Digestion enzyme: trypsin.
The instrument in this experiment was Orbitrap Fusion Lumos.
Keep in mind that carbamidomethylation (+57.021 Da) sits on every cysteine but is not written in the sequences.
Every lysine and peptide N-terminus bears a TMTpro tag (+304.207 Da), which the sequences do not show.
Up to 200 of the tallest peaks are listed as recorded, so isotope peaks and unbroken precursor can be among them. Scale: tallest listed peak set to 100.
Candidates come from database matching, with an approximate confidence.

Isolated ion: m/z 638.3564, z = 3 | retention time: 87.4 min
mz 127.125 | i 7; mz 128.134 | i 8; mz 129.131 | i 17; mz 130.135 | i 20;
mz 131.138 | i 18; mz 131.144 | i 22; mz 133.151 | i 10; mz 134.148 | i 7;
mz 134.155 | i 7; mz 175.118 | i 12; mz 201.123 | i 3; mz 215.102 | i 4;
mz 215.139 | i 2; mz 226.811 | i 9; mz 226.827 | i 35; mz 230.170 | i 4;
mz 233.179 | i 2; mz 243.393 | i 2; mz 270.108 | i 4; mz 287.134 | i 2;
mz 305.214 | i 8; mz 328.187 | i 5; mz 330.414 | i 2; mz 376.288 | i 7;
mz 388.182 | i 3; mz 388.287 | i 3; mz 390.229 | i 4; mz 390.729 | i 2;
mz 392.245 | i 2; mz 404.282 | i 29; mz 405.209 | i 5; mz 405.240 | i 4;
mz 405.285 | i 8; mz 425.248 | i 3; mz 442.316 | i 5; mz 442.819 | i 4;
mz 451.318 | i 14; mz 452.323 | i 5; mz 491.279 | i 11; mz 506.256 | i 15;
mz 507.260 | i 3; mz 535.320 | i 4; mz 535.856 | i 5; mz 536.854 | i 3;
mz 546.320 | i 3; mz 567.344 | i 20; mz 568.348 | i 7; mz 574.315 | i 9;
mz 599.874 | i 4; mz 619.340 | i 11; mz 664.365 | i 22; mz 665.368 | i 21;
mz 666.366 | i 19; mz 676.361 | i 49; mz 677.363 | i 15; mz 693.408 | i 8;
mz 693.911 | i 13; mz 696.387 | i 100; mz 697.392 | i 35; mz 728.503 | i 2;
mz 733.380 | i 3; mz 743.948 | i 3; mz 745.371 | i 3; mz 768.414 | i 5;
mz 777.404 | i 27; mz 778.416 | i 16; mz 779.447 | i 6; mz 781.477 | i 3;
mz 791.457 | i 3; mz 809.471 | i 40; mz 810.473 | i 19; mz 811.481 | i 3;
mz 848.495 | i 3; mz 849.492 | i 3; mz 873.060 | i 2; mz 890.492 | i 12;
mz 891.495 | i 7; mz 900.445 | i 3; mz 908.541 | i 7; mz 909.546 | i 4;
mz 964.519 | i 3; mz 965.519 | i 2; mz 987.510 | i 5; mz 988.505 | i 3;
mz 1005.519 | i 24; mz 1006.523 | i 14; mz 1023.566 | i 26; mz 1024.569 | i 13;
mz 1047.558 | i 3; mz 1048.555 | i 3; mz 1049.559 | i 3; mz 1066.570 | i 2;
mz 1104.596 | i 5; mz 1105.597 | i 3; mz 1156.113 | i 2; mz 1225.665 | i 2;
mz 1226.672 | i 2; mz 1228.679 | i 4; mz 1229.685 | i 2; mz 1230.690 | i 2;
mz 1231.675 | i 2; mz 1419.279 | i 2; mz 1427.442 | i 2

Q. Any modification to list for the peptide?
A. No modification to report.

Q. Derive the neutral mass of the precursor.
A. 1912.047 Da, from (m/z − 1.00728) × 3.

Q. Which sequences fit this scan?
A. VYEIVDLTGLTTER
Estimated confidence: confident
Next best: -

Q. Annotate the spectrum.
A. b3 (696.387), y6 (676.361), b4 (809.471), b3+i (697.392), b1 (404.282), y7 (777.404), b6 (1023.566), y9 (1005.519), tag reporter (131.144), b2 (567.344), tag reporter (130.135), b4+i (810.473), tag reporter (131.138), tag reporter (129.131), y4 (506.256), y6+i (677.363), y9+i (1006.523), b6+i (1024.569), y1 (175.118), y8 (890.492), y5 (619.340), tag reporter (133.151), tag reporter (128.134), tag ion (305.214), b1+i (405.285), y8+i (891.495), b5 (908.541), tag reporter (134.155), b2+i (568.348), tag reporter (127.125), tag reporter (134.148), a1 (376.288), y9-18 (987.510), y10 (1104.596), y3 (405.209), int IVD (328.187), b5+i (909.546), int VD (215.102), y4+i (507.260), y10+i (1105.597), a4 (781.477), b4+2i (811.481), y3-17 (388.182), y9-18+i (988.505), b4-18 (791.457), y2-17 (287.134), int LT (215.139)

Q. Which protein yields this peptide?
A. Membrane-bound lytic murein transglycosylase, putative (Bd3243, Q6MIC1), residues 105 to 118.

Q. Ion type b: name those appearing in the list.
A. b1, b2, b3, b4, b5 and b6.

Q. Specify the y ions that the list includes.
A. y1, y3, y4, y5, y6, y7, y8, y9 and y10.

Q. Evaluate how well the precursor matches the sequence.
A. Compared with the calculated m/z (638.3565), the error amounts to -0.2 ppm.